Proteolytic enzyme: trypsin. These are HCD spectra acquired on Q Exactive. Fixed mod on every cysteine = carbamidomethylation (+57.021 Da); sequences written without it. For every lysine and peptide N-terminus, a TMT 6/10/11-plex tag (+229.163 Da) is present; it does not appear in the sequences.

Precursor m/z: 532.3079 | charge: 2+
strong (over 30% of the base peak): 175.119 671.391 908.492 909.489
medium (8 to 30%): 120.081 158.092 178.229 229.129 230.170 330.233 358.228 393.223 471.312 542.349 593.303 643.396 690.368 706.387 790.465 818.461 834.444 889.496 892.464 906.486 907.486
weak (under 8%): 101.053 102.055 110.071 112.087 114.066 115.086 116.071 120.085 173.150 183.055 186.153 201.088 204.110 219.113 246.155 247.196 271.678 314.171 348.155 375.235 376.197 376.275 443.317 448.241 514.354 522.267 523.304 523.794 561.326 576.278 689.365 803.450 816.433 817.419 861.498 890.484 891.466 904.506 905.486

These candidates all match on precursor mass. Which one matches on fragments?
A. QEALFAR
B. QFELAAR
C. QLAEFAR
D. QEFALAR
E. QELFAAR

The answer is C.

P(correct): 99%
Peak identities: 102.055 imm. E | 112.087 imm. R-NH3 | 120.081 imm. F | 158.092 y1-NH3+ | 175.119 y1+ | 201.088 AE internal | 219.113 FA internal | 229.129 y2-NH3+ | 230.170 tag ion | 246.155 y2+ | 314.171 LAE internal | 330.233 a1+ | 348.155 AEF internal | 358.228 b1+ | 376.197 y3-NH3+ | 393.223 y3+ | 443.317 a2+ | 471.312 b2+ | 514.354 a3+ | 522.267 y4+ | 523.304 parent-H2O++ | 523.794 parent-NH3++ | 542.349 b3+ | 576.278 y5-NH3+ | 593.303 y5+ | 643.396 a4+ | 671.391 b4+ | 689.365 y6-NH3+ | 706.387 y6+ | 790.465 a5+ | 818.461 b5+ | 861.498 a6+ | 889.496 b6+